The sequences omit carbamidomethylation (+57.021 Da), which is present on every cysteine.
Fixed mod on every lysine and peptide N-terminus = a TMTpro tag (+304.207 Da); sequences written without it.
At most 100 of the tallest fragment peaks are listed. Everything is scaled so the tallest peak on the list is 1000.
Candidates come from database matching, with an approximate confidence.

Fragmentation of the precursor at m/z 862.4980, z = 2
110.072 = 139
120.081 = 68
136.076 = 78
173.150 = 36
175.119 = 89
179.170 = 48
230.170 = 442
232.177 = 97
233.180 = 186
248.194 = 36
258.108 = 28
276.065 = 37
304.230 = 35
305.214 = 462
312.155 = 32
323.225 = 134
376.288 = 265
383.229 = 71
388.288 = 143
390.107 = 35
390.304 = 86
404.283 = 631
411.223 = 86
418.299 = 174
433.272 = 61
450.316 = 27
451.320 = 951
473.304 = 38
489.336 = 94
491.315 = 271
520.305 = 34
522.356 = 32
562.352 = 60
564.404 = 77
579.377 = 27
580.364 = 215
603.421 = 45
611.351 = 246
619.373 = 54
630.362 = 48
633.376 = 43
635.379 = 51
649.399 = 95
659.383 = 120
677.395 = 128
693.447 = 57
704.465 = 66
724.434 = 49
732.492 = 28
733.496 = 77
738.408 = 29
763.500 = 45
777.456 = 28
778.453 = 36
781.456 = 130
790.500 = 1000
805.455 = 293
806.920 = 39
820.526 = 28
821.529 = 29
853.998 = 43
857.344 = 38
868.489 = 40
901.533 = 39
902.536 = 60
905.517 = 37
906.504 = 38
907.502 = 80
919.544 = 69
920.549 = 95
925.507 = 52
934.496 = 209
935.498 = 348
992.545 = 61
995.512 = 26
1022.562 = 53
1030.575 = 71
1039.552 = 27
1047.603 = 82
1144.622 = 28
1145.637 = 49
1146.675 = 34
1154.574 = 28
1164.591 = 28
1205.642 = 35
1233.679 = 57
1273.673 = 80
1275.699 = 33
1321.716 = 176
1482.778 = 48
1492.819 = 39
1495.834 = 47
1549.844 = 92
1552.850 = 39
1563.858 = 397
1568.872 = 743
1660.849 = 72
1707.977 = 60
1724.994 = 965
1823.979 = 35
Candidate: VSWQEPLEK
Conf.: secure
Modifications: only the fixed ones; Calculated monoisotopic mass: 1722.9802 Da; Mass error: +0.7 ppm; Matched intensity: 42%; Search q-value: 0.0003; Measured neutral mass: 1722.981 Da; Order not shown by the fragments: none
Ion assignments:
- 790.500: y4
- 451.320: y1
- 404.283: b1
- 305.214: cleaved tag
- 805.455: b4
- 491.315: b2
- 376.288: a1
- 580.364: y2
- 934.496: b5
- 677.395: b3
- 659.383: b3-H2O
- 649.399: a3
- 1047.603: y6
- 1273.673: b8
- 1030.575: y6-NH3
- 919.544: y5
- 562.352: y2-H2O
- 1233.679: y7
- 693.447: y3
- 901.533: y5-H2O
- 906.504: a5
- 473.304: b2-H2O
- 1144.622: b7
- 777.456: a4

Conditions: Sample species: Python bivittatus. Ventricle lysed in SDS buffer, reduced/alkylated, SP3 digestion with Lys-C/trypsin, TMTpro 16-plex labelling, high-pH reversed-phase fractionation into 12 fractions, nano C18 LC on Q Exactive HF-X, HCD MS2 data-dependent top-15. Sample details: material: heart ventricle tissue; mixed: pooled feeding timepoints (TMT multiplex). Proteins were cut into peptides with trypsin. Spectra were acquired on Q Exactive HF-X. The software merged each recognised isotope cluster into one peak at charge 1.